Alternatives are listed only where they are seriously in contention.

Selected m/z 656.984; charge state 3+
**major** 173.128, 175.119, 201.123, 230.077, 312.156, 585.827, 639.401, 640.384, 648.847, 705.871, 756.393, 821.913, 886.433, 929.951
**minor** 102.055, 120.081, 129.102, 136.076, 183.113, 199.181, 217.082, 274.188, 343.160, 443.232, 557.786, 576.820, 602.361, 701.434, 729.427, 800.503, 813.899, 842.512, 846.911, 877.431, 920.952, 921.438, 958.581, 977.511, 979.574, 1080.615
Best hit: NDLSGNAILDGTHPEM[Oxidation]IR
Assignment confidence: 60%
Lower-ranked matches: other 40%
Observed mass: 1967.930 Da
Fragment annotation:
y_1	175.119
b_2	230.077
E immonium	102.055
y_15(2+)	813.899
b_3	343.160

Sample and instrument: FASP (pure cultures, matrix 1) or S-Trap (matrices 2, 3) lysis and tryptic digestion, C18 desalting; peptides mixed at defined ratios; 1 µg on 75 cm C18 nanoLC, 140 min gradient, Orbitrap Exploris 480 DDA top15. Digestion of the proteins employed trypsin. Fragment spectra were generated by HCD and measured on Orbitrap Exploris 480.